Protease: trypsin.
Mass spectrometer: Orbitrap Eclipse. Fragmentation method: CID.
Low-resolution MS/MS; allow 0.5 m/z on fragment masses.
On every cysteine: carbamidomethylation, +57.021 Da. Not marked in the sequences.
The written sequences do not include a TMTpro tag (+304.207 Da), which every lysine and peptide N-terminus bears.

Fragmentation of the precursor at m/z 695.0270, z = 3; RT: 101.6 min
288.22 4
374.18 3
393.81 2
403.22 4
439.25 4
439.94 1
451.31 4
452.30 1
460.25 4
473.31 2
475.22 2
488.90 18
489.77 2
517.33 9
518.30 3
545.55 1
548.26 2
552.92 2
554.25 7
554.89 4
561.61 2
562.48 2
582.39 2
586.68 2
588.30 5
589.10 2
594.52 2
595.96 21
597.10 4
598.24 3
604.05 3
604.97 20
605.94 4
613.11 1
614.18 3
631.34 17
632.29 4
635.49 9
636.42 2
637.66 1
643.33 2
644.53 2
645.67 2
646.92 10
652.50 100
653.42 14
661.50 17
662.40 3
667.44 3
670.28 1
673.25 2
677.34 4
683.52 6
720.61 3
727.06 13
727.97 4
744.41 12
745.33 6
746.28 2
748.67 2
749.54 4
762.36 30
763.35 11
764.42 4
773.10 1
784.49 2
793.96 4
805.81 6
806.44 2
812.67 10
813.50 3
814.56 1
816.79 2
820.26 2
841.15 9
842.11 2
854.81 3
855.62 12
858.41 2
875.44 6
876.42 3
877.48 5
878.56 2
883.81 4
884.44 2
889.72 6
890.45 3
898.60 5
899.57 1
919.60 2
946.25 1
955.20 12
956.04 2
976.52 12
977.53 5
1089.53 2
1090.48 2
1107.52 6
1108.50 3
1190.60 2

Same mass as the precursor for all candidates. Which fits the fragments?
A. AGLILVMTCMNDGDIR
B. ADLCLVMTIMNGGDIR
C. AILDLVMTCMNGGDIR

B

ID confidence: almost certain, 99%
Explained peaks:
- y2, 288.22
- y3, 403.22
- y4, 460.25
- y5, 517.33
- y6, 631.34
- y7, 762.36
- y8, 875.44
- y9 2+, 488.90
- b5, 877.48
- b8 2+, 604.97
- b9 2+, 661.50
- b10 2+, 727.06
- b12 2+, 812.67
- b13 2+, 841.15
- b15 2+, 955.20
- y7-H2O, 744.41
- b8-H2O 2+, 595.96
- b9-H2O 2+, 652.50
- y9 or b6, 976.52
- y5 13C, 518.30
- y6 13C, 632.29
- y7 13C, 763.35
- y8 13C, 876.42
- b5 13C, 878.56